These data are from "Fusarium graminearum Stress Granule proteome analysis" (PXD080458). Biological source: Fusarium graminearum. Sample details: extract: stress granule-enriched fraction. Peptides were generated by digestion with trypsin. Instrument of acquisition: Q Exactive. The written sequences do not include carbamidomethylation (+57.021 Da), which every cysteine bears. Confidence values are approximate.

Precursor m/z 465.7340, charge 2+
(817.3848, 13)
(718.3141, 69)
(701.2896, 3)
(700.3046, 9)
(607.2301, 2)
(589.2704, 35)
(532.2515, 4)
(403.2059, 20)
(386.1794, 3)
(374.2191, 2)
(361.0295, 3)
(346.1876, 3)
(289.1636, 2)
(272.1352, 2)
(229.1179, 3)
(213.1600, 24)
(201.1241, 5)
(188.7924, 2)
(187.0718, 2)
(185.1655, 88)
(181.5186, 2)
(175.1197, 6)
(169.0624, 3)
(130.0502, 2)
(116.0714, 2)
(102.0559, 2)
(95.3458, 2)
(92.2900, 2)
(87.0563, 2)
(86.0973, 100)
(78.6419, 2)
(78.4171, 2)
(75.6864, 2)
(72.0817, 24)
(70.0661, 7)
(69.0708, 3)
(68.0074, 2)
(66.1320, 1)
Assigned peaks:
175.12 y1
289.16 y2
346.19 y3
403.21 y4
532.25 y5
589.27 y6
718.31 y7
817.38 y8
213.16 b2
272.14 y2-NH3
386.18 y4-NH3
700.30 y7-H2O
701.29 y7-NH3
185.17 a2
169.06 int EG-H2O
187.07 int EG
201.12 int VE-CO
229.12 int VE
72.08 immonium V
86.10 immonium L/I
87.06 immonium N
102.06 immonium E
Top candidate: IVEGEGGNR
Estimated confidence: 99%
Mods: none | Elemental formula: C37H63N13O15 | Monoisotopic mass: 929.4567 Da | Explained intensity: 92% | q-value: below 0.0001 | Precursor neutral mass: 929.453 Da | Order not shown by the fragments: none